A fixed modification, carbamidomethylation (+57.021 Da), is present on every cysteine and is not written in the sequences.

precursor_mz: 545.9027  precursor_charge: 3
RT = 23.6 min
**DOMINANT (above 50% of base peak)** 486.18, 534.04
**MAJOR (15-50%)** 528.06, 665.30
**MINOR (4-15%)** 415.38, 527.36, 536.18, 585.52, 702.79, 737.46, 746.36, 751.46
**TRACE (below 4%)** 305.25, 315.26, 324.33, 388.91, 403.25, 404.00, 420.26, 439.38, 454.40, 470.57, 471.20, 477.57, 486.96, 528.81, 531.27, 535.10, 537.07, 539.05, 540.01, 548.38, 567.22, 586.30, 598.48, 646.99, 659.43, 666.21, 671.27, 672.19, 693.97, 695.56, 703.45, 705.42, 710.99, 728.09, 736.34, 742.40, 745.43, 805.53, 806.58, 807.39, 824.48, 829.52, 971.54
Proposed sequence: GSSSKW[Dioxidation]M[Oxidation]EFQDSAK
Probability correct: 85%
Also possible: another sequence or form (confidence 15%)
Error: -1.2 ppm | Intensity explained: 32% | Cleavages seen: 5 of 13 | Observed mass: 1634.686 Da | Residues whose order the peaks leave open: G1-S2, K5-W6, M7-E8, F9-A13
Fragment annotation: 403.25 (y4-NH3) | 486.18 (y8++) | 531.27 (y5-NH3) | 659.43 (y10++) | 665.30 (b6) | 666.21 (b6 iso1) | 695.56 (y6) | 745.43 (b13++) | 746.36 (y12++) | 971.54 (y8)

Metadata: Sample organism: Arabidopsis thaliana. Enzyme used for proteolysis: trypsin. Instrument = LTQ Orbitrap; fragmentation = CID. Fragments were measured at unit resolution, so match them within 0.5 m/z.